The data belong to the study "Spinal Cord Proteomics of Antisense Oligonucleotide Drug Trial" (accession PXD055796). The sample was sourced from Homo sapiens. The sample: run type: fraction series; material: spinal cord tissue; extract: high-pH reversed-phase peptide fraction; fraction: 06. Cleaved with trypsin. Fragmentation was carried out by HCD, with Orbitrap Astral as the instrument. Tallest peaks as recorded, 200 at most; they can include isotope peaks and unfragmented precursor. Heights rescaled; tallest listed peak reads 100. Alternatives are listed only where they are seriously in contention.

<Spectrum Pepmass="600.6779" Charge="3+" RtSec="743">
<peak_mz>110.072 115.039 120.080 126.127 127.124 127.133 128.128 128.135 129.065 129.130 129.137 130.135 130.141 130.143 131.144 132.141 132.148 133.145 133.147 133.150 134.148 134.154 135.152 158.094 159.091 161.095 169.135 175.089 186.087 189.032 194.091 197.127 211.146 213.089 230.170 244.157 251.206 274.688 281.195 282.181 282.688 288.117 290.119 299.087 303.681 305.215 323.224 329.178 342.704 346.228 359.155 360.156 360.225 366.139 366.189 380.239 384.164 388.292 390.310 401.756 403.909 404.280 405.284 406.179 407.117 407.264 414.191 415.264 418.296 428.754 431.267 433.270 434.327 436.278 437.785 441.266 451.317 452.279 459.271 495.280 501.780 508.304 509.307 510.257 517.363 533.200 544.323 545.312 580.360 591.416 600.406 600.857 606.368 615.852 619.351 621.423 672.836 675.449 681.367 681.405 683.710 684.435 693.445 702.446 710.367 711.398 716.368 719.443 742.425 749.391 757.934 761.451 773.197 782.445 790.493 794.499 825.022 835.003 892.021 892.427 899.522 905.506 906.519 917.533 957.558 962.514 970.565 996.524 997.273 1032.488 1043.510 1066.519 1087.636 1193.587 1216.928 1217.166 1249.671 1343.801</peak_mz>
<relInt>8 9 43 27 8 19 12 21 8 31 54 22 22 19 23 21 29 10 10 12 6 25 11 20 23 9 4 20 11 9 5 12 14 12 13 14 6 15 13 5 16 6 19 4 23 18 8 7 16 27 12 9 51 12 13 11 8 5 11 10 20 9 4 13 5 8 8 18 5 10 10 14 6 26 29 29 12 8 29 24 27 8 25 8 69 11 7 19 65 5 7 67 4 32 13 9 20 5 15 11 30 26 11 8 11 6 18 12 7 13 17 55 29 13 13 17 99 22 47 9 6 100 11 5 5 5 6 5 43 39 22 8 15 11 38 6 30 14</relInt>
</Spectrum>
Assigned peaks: 451.317 [y1 +K[TMTpro]], 580.360 [y2 +E], 711.398 [y3 +M], 782.445 [y4 +A], 452.279 [b1 +[TMTpro]-F], 509.307 [b2 +G], 606.368 [b3 +P], 719.443 [b4 +I], 790.493 [b5 +A], 905.506 [b6 +D], 120.080 [F immonium], 305.215 [tag ion], 126.127 [reporter], 127.124 [reporter], 127.133 [reporter], 128.128 [reporter], 128.135 [reporter], 129.130 [reporter], 129.137 [reporter], 130.135 [reporter], 130.141 [reporter], 130.143 [reporter], 131.144 [reporter], 132.141 [reporter], 132.148 [reporter], 133.145 [reporter], 133.147 [reporter], 133.150 [reporter], 134.148 [reporter], 134.154 [reporter], 135.152 [reporter]
ID: [TMTpro]-FGPIADIAMEK[TMTpro] (prob. 99%)
Precursor mass error: -1.6 ppm
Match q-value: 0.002
Protein match: Tight junction protein 2 (TJP2, Q9UDY2)
Residues: 736-746
Measured neutral mass: 1799.012 Da